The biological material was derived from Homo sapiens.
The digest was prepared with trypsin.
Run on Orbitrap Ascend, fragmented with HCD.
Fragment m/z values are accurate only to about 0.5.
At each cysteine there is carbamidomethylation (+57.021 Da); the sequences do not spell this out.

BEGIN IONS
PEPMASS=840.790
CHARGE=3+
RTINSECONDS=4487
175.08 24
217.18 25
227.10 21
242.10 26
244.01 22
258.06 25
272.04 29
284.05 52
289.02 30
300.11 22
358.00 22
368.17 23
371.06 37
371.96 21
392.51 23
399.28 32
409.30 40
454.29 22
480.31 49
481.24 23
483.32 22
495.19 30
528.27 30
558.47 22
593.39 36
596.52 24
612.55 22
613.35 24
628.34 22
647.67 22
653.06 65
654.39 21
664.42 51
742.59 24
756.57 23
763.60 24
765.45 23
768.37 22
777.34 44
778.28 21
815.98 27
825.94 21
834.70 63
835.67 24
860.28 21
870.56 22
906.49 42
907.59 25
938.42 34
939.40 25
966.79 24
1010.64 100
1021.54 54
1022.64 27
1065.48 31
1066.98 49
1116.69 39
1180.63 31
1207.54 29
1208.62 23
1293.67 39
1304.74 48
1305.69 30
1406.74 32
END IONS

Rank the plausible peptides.
QCVLSTLAQLLLDK(+8.01)DCTVLVGR(+10.01) [0.99]

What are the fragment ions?
m/z 1010.64: y18++
m/z 834.70: p-H2O+++
m/z 1066.98: y19++
m/z 1293.67: y11
m/z 1116.69: y20++
m/z 371.06: b3-NH3
m/z 1406.74: y12
m/z 1065.48: y9
m/z 1180.63: y10
m/z 289.02: b2
m/z 272.04: b2-NH3
m/z 242.10: y2
m/z 454.29: y4
m/z 647.67: y11++
m/z 654.39: y6
m/z 860.28: y15++

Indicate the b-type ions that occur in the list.
b2.

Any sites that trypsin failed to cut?
The peptide contains none.